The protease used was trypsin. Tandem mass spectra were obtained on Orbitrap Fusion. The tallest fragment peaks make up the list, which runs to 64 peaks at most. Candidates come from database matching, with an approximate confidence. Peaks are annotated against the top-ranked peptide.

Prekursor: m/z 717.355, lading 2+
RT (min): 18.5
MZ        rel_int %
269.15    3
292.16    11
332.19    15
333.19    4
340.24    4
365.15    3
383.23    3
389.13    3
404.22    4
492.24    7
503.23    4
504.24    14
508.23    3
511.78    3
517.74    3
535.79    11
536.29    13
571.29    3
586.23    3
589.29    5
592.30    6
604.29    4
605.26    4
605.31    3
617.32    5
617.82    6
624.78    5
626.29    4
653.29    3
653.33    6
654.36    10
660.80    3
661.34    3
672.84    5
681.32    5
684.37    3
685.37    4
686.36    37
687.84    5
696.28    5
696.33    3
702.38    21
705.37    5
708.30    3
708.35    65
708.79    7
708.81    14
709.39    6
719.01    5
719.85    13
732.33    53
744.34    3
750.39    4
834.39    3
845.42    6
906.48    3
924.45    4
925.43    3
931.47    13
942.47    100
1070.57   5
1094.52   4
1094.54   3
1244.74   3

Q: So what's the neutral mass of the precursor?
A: First m/z − 1.00728, then × 2: 1432.695 Da.

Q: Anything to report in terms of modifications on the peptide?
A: No, none.

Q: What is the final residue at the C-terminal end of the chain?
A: Lysine, K.

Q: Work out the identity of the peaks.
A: 332.19 y3 | 504.24 y5 | 732.33 y7 | 845.42 y8 | 942.47 y9 | 1070.57 y10 | 535.79 y10²⁺ | 617.32 y11²⁺ | 492.24 b4 | 589.29 b5 | 702.38 b6 | 924.45 y9-H2O | 925.43 y9-NH3 | 571.29 b5-H2O | 684.37 b6-H2O | 708.35 parent-H2O²⁺ | 292.16 internal YK | 586.23 internal PMGDGQ | 536.29 y10²⁺ iso1

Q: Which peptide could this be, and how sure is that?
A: EAYKPLPMGDGQK [very strong]

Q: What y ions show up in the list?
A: y3, y5, y7, y8, y9, y10 and y11.

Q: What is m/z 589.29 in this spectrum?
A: m/z 589.29 = b5; the first 5 residues (EAYKP), charge 1+.